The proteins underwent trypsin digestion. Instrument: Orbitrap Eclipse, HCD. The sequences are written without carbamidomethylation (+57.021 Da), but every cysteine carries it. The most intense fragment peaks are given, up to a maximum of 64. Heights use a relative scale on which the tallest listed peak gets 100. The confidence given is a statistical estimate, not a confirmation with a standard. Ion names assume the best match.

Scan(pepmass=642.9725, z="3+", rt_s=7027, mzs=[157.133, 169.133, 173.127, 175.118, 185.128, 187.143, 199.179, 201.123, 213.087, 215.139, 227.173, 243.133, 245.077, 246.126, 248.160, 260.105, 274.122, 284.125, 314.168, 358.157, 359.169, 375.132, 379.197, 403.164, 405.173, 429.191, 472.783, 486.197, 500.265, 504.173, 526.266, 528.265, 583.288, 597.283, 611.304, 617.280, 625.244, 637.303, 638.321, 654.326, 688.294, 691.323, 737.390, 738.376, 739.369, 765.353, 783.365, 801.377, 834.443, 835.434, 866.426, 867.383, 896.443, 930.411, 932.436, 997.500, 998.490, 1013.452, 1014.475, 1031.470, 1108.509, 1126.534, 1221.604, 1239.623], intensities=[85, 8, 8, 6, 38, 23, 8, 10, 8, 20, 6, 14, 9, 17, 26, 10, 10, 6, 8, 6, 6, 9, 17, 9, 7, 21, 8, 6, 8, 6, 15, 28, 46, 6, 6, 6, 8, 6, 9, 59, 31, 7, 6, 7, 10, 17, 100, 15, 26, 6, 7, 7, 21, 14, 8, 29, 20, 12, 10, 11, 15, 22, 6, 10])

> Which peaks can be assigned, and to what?
y2: 248.160
y3: 379.197
y4: 526.266
y5: 583.288
y6: 654.326
y7: 783.365
y8: 896.443
y9: 997.500
y10: 1126.534
y11: 1239.623
b2: 185.128
b3: 314.168
b4: 429.191
b5: 528.265
b6: 688.294
b7: 801.377
b8: 930.411
b9: 1031.470
y7-H2O: 765.353
y11-H2O: 1221.604
y11-H2O++: 611.304
y12-H2O++: 691.323
b9-H2O: 1013.452
a2: 157.133
precursor-NH3+++: 637.303
int(TI-CO): 187.143
int(TI): 215.139
int(LE): 243.133
int(ED): 245.077
int(CI-CO): 246.126
int(VC): 260.105
int(CI): 274.122
int(LED): 358.157
int(DVC): 375.132
int(CIE): 403.164
int(EAGF): 405.173
int(EDVC): 504.173

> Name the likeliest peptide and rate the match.
ALEDVCIETIEAGFMTK, probability 0.99